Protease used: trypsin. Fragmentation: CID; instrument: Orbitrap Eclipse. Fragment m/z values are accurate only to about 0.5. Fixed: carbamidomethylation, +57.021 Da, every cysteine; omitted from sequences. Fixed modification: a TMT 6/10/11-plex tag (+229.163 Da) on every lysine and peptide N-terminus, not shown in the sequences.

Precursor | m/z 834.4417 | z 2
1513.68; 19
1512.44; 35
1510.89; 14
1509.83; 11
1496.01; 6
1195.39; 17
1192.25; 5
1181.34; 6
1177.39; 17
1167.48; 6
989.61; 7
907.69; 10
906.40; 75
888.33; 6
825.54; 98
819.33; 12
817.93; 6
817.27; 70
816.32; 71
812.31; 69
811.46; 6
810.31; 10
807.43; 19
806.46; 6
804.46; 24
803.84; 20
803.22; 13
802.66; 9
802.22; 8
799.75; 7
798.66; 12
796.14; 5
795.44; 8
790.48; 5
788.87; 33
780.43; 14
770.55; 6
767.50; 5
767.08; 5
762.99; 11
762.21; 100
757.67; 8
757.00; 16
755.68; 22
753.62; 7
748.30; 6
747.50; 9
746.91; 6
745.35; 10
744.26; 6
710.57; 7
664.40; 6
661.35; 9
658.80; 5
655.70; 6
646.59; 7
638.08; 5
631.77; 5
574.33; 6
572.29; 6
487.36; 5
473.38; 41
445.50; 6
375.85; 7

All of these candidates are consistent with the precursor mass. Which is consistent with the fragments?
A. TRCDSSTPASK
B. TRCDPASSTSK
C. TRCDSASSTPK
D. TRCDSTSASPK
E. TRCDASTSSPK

(C)
Matched b and y ions per candidate: 8 for A, 6 for B, 12 for C, 10 for D and 9 for E.

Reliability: almost certain, 99%
Ions assigned: b4 = 762.21; prec-18(2+) = 825.54; y7 = 906.40; y2 = 473.38; b9 = 1195.39; b9-18 = 1177.39; y6 = 819.33; b4-17 = 745.35; y4 = 661.35; a9 = 1167.48; y3 = 574.33; b4-18 = 744.26; y9 = 1181.34; y7-18 = 888.33